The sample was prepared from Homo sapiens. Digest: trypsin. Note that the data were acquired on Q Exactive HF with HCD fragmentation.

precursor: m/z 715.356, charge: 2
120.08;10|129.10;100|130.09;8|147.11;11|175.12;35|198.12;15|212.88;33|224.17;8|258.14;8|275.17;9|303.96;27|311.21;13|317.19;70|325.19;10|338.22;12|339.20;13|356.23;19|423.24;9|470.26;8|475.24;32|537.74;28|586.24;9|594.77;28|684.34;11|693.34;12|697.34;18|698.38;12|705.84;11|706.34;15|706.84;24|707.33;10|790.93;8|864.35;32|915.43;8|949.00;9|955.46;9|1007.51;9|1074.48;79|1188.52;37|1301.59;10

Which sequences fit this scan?
1. KINPIC(+57.02)NDHYR (secure, 99%)

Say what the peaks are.
175.12 is y1, 475.24 is y3, 864.35 is y6, 1074.48 is y8, 537.74 is y8++, 1188.52 is y9, 594.77 is y9++, 1301.59 is y10, 356.23 is b3, 955.46 is b8, 586.24 is y9-NH3++, 224.17 is b2-H2O, 338.22 is b3-H2O, 339.20 is b3-NH3, 275.17 is b5-NH3++, 706.34 is precursor-H2O++, 706.84 is precursor-NH3++, 325.19 is internal-INP

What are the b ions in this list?
b3 and b8.

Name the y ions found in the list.
y1, y3, y6, y8, y9 and y10.

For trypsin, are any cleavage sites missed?
1 in total, after K1.

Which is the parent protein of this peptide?
Lymphokine-activated killer T-cell-originated protein kinase (PBK, Q96KB5), residues 65 to 75.